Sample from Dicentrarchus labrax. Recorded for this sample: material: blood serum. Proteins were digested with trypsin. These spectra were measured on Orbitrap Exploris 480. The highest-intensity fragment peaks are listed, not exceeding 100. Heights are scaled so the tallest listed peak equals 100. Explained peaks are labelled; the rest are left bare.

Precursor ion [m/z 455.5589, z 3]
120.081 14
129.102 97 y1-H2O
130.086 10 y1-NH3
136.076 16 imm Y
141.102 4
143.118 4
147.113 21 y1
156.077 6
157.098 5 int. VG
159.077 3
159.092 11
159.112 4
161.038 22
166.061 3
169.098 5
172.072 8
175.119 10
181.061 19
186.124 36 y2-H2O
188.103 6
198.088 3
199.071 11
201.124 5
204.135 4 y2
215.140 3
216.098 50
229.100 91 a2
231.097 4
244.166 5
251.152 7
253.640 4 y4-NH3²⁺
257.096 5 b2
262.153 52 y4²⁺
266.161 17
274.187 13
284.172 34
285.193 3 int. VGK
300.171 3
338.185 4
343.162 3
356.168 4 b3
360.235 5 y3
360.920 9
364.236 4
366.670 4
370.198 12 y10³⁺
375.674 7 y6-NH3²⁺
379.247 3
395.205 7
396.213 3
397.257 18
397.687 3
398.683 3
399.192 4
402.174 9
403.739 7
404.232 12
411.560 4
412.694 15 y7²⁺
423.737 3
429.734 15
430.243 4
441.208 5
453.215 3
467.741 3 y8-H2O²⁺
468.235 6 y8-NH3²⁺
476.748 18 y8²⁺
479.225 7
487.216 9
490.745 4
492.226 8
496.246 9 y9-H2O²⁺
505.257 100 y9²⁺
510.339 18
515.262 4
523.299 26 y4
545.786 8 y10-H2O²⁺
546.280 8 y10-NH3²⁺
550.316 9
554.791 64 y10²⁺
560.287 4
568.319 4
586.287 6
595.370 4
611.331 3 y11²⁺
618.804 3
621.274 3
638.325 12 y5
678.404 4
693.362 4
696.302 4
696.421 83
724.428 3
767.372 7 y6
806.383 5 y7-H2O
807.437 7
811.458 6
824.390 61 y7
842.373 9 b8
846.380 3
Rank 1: C(+39.99)IVGKGEDYRGK
Est. probability: 90%
Calculated mass: 1363.6554 Da
Intensity explained: 55%
Backbone bonds with an ion: 11 of 11
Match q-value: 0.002
Order taken from the database: none